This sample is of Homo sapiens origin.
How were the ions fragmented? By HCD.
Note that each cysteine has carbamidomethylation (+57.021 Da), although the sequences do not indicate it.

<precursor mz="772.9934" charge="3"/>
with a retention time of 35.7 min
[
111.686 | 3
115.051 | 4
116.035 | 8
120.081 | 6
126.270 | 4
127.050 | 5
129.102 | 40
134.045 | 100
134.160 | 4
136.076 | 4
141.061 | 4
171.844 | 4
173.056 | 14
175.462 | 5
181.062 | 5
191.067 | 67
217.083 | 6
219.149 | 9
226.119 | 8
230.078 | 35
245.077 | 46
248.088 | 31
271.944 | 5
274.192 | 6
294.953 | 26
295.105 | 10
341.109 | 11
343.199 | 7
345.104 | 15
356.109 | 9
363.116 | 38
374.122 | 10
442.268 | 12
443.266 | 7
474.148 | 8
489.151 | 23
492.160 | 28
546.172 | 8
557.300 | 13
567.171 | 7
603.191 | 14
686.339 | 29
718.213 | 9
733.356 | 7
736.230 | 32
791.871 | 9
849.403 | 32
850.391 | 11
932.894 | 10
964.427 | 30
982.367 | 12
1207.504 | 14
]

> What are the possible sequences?
KVDVDEYDENKFVDEEDGGD
Confidence: almost certain

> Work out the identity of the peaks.
134.045 (y1), 191.067 (y2), 245.077 (int DE), 363.116 (y4), 230.078 (y3-H2O), 736.230 (y7), 849.403 (b7), 248.088 (y3), 964.427 (b8), 686.339 (b6), 492.160 (y5), 489.151 (int DEED), 345.104 (y4-H2O), 173.056 (y2-H2O), 603.191 (y6-H2O), 557.300 (b5), 982.367 (y9), 442.268 (b4), 374.122 (int DEE), 718.213 (y7-H2O), 356.109 (int DEE-H2O), 474.148 (y5-H2O), 116.035 (y1-H2O), 343.199 (b3), 217.083 (int DE-CO), 120.081 (F immonium), 115.051 (int GG), 136.076 (Y immonium)

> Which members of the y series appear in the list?
y1, y2, y3, y4, y5, y7 and y9.

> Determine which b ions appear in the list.
b3, b4, b5, b6, b7 and b8.